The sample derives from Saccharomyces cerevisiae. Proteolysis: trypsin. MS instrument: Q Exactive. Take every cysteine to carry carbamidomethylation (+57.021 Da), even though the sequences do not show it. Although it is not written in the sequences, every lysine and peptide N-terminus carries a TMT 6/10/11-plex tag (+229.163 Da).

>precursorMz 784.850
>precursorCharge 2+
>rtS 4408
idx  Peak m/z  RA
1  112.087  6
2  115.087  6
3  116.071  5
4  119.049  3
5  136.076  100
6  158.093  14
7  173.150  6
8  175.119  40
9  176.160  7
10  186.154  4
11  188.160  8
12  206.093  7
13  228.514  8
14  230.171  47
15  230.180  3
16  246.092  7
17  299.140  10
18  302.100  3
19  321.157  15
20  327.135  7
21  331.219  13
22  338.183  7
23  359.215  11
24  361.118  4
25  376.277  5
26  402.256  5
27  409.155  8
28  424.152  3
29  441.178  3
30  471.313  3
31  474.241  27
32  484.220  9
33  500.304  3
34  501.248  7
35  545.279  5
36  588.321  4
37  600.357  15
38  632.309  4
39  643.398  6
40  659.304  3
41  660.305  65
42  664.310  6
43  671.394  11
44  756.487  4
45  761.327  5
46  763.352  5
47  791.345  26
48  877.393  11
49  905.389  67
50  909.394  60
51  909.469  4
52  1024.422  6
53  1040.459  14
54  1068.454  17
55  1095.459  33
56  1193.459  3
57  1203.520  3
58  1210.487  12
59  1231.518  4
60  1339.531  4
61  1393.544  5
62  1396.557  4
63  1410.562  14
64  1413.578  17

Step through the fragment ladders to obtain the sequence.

The precursor ion at m/z 784.850 carries charge 2+, so its neutral mass is 1567.685 Da.

Reading from the C-terminal end, the y series starts at water plus a proton (19.018):
y1 175.119: +156.101 = R
y2 338.183: +163.064 = Y
y3 501.248: +163.065 = Y
y4 664.310: +163.062 = Y
y6 909.394: +245.084 = perhaps M + N (order unknown)
y7 1024.422: +115.028 = D
y8 1095.459: +71.037 = A
y9 1210.487: +115.028 = D
Step from the final y ion to the whole peptide (MH+): 358.21 = E with the terminal +229.16

b ladder, read from the N-terminal end, beginning with a proton (1.007):
b1 359.215: +358.208 = E with the terminal +229.16
b2 474.241: +115.026 = D
b3 545.279: +71.038 = A
b4 660.305: +115.026 = D
b5 791.345: +131.040 = M
b6 905.389: +114.044 = N
b7 1068.454: +163.065 = Y
b8 1231.518: +163.064 = Y
Delta (MH+ - H2O - last b): 319.16 = perhaps R + Y (order unknown)

For the matched peptide, EDADMNYYYR, the calculated mass is 1567.682 Da.

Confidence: 0.99
What each peak is:
175.119 → y1
338.183 → y2
501.248 → y3
664.310 → y4
909.394 → y6
1024.422 → y7
1095.459 → y8
1210.487 → y9
359.215 → b1
474.241 → b2
545.279 → b3
660.305 → b4
791.345 → b5
905.389 → b6
1068.454 → b7
1231.518 → b8
158.093 → y1-17
321.157 → y2-17
484.220 → y3-17
761.327 → y5-17
1193.459 → y9-17
331.219 → a1
632.309 → a4
763.352 → a5
877.393 → a6
1040.459 → a7
1203.520 → a8
246.092 → int(MN)
299.140 → int(YY-28)
302.100 → int(DAD)
327.135 → int(YY)
361.118 → int(DMN)
409.155 → int(MNY)
441.178 → int(NYY)
112.087 → Imm-R-17
136.076 → Imm-Y
230.171 → intact tag